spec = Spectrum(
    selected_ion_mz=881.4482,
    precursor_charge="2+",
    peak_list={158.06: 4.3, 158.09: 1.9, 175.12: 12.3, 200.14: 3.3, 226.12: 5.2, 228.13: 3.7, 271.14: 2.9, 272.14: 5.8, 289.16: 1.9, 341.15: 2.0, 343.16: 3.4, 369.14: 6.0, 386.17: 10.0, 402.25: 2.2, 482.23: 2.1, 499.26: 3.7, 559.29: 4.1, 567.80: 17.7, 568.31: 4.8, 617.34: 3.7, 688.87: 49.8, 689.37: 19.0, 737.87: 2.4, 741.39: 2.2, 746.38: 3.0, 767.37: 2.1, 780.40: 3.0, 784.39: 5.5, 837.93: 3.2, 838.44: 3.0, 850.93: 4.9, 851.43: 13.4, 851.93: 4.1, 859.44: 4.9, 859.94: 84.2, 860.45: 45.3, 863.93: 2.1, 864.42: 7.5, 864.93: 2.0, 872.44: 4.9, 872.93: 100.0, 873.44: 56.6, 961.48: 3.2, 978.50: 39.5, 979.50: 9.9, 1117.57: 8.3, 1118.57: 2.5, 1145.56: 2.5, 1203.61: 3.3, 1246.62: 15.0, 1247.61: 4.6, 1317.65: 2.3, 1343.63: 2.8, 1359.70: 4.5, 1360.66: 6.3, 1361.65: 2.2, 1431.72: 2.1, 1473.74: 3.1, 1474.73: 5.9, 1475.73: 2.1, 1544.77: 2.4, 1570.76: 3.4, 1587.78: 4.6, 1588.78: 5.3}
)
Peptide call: LTNAQRS(+79.97)GLNQIPNR (prob. 0.55); or LT(+79.97)NAQRSGLNQIPNR (prob. 0.45)
These differ only in where the modification sits.
Fragment assignments under the best match: [(158.06, "y1-NH3"), (175.12, "y1"), (271.14, "y2-H2O"), (272.14, "y2-NH3"), (289.16, "y2"), (369.14, "y3-NH3"), (386.17, "y3"), (482.23, "y4-NH3"), (499.26, "y4"), (688.87, "b12 2+ or b13-H3PO4 2+"), (741.39, "y6"), (851.43, "b7"), (872.44, "p-H2O 2+"), (1117.57, "b10-H2O"), (1246.62, "b11-NH3"), (1247.61, "b11-NH3 13C"), (1359.70, "b12-NH3"), (1473.74, "b13"), (1570.76, "b14-NH3"), (1587.78, "b14"), (1588.78, "b14 13C")]

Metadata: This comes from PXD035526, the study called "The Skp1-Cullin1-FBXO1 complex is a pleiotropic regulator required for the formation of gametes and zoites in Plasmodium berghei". This sample is of Plasmodium berghei anka origin. The sample: strain: ANKA; extract: anti-HA co-immunoprecipitation. Expect fragment mass errors of up to 0.5 m/z.